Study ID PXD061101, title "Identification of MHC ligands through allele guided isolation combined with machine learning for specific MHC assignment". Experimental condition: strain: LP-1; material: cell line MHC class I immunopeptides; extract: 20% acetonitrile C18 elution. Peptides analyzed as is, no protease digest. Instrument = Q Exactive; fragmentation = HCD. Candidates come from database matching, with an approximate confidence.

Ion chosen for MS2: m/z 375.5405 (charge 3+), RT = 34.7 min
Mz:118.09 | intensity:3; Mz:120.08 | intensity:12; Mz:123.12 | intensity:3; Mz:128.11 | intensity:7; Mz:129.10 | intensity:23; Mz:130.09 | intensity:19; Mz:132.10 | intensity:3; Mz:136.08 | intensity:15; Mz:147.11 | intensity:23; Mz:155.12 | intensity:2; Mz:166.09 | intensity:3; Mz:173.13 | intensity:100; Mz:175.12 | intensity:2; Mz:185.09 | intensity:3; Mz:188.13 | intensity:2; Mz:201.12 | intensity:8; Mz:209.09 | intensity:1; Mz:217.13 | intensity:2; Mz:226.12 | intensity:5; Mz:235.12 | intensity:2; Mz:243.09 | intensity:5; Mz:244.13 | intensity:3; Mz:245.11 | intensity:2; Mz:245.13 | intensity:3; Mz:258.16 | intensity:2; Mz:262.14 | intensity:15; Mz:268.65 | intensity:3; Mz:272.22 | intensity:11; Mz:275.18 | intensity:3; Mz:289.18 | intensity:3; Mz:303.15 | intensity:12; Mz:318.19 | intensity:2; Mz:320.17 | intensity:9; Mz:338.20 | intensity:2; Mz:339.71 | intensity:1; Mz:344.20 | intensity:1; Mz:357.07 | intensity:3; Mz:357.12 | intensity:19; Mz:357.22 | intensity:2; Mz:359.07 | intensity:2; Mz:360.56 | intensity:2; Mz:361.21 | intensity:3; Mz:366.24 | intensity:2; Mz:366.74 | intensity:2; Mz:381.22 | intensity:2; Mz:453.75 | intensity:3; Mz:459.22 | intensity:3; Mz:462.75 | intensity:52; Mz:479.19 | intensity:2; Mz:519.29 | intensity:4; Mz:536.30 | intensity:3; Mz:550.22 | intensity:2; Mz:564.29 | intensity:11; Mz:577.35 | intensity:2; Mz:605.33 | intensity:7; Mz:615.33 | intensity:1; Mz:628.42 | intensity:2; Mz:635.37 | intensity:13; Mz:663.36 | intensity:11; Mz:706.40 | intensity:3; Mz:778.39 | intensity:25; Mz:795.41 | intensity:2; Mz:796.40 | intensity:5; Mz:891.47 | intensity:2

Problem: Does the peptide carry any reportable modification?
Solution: Modifications to report: none.

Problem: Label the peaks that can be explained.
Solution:
- F immonium, 120.08
- y1-H2O, 129.10
- y1-NH3, 130.09
- Y immonium, 136.08
- y1, 147.11
- a2, 173.13
- b2, 201.12
- int. PF-CO, 217.13
- y2-H2O, 244.13
- y2-NH3, 245.11
- int. PF, 245.13
- y2, 262.14
- int. YR, 320.17
- int. PFV, 344.20
- y3, 361.21
- y6 2+, 381.22
- y7-H2O 2+, 453.75
- int. PFVD, 459.22
- y7 2+, 462.75
- y8 2+, 519.29
- int. YRPF, 564.29
- y5, 605.33

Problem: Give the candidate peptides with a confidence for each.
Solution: SIYRPFVDK (almost certain, 99%)

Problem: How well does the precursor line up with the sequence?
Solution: Calculation gives m/z 375.5415, hence an error of -2.6 ppm.

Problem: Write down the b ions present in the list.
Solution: b2.